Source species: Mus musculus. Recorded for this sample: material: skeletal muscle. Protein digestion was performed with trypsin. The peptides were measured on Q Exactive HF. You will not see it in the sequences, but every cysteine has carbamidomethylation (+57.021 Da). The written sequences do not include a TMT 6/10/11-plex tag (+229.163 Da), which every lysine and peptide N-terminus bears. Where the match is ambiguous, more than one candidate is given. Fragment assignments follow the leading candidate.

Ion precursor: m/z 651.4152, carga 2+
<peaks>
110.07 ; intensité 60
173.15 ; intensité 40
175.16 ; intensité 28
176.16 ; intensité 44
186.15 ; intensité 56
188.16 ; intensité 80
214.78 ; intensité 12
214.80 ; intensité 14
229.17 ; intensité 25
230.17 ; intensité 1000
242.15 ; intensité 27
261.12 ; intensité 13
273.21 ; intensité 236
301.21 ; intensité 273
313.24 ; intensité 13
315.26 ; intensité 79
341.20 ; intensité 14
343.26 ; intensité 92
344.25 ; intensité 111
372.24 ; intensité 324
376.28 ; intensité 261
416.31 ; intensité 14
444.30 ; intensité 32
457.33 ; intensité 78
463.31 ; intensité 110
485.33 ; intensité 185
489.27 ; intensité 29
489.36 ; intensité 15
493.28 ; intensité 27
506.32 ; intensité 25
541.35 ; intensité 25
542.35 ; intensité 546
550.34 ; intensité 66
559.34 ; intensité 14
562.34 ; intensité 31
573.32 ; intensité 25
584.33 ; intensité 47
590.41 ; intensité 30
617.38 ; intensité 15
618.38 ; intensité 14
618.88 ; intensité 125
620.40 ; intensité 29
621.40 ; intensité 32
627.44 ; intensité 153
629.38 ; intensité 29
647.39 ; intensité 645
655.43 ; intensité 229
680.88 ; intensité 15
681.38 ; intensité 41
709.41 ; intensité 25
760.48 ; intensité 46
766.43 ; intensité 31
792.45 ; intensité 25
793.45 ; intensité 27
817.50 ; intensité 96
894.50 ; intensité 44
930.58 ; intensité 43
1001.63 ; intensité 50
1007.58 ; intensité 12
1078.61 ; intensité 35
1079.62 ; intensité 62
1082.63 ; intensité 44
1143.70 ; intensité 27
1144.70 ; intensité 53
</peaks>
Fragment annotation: tag ion (230.17), int. ALG (242.15), a1 (273.21), b1 (301.21), a2 (344.25), b2 (372.24), y1 (376.28), a3 (457.33), y2 (463.31), b3 (485.33), b4 (542.35), y3 (550.34), a5 (627.44), y4-H2O (629.38), y4 (647.39), b5 (655.43), y5 (760.48), y6 (817.50), y7 (930.58), y8 (1001.63)
Candidate: AALGLPSSK
Chance of being right: 99%
Formula: C53[13C]8H106N12[15N]2O16 | Theoretical neutral mass: 1300.8120 Da | Precursor mass error: +2.9 ppm | Backbone bonds with an ion: 8 of 8 | Taxon: Mus musculus | Observed mass: 1300.816 Da | Residues the ladder does not order: none